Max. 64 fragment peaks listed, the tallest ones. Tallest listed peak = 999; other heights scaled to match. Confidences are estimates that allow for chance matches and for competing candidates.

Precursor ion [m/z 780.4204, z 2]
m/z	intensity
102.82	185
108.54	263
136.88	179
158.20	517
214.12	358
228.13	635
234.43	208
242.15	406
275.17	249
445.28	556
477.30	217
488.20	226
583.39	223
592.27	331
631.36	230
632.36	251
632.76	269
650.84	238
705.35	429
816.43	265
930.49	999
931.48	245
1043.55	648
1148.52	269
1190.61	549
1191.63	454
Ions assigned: 275.17 (y2), 445.28 (y4), 631.36 (y5), 816.43 (y7), 930.49 (y8), 1043.55 (y9), 1190.61 (y10), 242.15 (b3), 228.13 (int. VQ)
Proposed sequence: AAVQFLNNAWGIQK - confident
Modifications: none
Chemical formula: C72H110N20O19
Theoretical neutral mass: 1558.8256 Da
Precursor mass error: +0.4 ppm
Intensity explained: 48%
Bond coverage: 8 of 13
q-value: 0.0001
Protein match: U3 small nucleolar RNA-associated protein NOL7 (NOL7, Q9UMY1)
Neutral mass: 1558.826 Da
Residues the ladder does not order: A1-V3, N8-A9, G11-I12, Q13-K14

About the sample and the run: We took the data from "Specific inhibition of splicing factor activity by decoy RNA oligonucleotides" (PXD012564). The sample under study is from Homo sapiens. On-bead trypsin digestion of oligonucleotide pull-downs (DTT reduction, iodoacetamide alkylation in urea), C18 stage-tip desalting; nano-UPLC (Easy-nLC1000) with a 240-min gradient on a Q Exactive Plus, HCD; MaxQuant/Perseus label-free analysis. Conditions of this sample: strain: HEK293; material: nuclear extract; extract: biotinylated RNA oligonucleotide pull-down. Protein cleavage by trypsin. Peaks come from MaxQuant's processed lists, in which most multiply charged fragments are given as 1+.